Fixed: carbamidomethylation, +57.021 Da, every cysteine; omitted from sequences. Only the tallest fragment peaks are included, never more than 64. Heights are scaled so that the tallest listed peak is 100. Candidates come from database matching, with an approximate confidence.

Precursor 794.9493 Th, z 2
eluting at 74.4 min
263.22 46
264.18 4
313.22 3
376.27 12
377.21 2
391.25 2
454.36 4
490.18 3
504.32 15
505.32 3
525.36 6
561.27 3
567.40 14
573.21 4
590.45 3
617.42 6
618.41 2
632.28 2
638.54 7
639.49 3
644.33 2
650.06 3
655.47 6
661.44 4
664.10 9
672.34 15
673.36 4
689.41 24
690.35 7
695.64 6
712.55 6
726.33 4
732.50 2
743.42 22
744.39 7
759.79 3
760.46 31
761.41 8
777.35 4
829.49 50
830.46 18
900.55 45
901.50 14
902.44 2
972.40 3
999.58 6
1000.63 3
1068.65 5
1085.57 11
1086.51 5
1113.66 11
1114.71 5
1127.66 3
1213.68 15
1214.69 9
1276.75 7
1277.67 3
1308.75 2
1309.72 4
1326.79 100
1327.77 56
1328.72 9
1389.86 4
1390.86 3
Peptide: AQLYNVAPDLKLPF - firm
Mods: none
Molecular formula: C76H117N17O20
Precursor mass error: +11.3 ppm
Explained intensity: 87%
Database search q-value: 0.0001
Measured neutral mass: 1587.884 Da
Residues the ladder does not order: A1-Q2, P13-F14
Peak annotations:
263.22 → y2
313.22 → b3
376.27 → y3
377.21 → y3 M+1
504.32 → y4
505.32 → y4 M+1
573.21 → b5-NH3
590.45 → b5
617.42 → y5
618.41 → y5 M+1
661.44 → a6
664.10 → b12^2
672.34 → b6-NH3
673.36 → b6-NH3 M+1
689.41 → b6
690.35 → b6 M+1
732.50 → y6
743.42 → b7-NH3
744.39 → b7-NH3 M+1
760.46 → b7
761.41 → b7 M+1
829.49 → y7
830.46 → y7 M+1
900.55 → y8
901.50 → y8 M+1
972.40 → b9
999.58 → y9
1000.63 → y9 M+1
1068.65 → b10-NH3
1085.57 → b10
1086.51 → b10 M+1
1113.66 → y10
1114.71 → y10 M+1
1213.68 → b11
1214.69 → b11 M+1
1276.75 → y11
1277.67 → y11 M+1
1308.75 → b12-H2O
1309.72 → b12-NH3
1326.79 → b12
1327.77 → b12 M+1
1389.86 → y12
1390.86 → y12 M+1

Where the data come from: Label-free quantitative proteomics of the free-living diazotroph Azotobacter chroococcum grown under nitrogen-fixing (diazotrophic) and/or phosphorus-mobilizing conditions. Cells were sampled at matched growth and consumption rates to compare proteome changes between conditions. The dataset was later reanalysed to test how statistical methods affect functional enrichment. Sample conditions: organism: Azotobacter chroococcum; strain: NCIMB 8003; material: cells. The enzyme used for digestion was trypsin. MS instrument: Orbitrap Fusion | fragmentation: CID. The fragment scans are low resolution (about ±0.5 m/z).